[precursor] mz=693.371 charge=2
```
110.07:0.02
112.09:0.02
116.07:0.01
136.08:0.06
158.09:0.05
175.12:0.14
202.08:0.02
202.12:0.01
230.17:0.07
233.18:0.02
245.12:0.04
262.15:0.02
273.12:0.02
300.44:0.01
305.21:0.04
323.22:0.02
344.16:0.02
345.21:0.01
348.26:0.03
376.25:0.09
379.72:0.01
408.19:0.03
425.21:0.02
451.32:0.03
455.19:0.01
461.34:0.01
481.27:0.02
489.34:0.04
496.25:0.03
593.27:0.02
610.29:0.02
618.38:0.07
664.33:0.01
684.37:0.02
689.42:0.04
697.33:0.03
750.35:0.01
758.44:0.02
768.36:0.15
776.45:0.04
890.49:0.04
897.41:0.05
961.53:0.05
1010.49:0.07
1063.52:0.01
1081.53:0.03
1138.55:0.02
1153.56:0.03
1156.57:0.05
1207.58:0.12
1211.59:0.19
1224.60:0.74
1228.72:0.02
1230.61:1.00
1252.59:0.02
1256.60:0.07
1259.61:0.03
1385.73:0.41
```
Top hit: (+304.21)-AIEASNAYSR (prob. 0.99)
Monoisotopic mass: 1384.7271 Da
Share of listed intensity explained: 40%
From protein: Laminin subunit alpha-5 (LAMA5, O15230)
Location: 2518-2527
Neutral mass: 1384.727 Da
Residues the ladder does not order: none
Fragment ions:
imm R-NH3	112.09
imm Y	136.08
y1-NH3	158.09
y1	175.12
y2-NH3	245.12
y2	262.15
int. ASN	273.12
intact tag	305.21
int. ASNA	344.16
a1	348.26
b1	376.25
y3-NH3	408.19
y3	425.21
a2	461.34
b2	489.34
y4	496.25
y5-NH3	593.27
y5	610.29
b3	618.38
p-H2O^2	684.37
b4	689.42
y6	697.33
y7-H2O	750.35
b5-H2O	758.44
y7	768.36
b5	776.45
b6	890.49
y8	897.41
b7	961.53
y9	1010.49
p	1385.73

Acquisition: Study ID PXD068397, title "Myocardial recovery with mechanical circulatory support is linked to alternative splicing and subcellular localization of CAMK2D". Sampled organism(s): Homo sapiens. For digestion, trypsin was used. MS used: Q Exactive HF-X. The peak lists were processed by MaxQuant, which moves fragments of known charge to their 1+ m/z.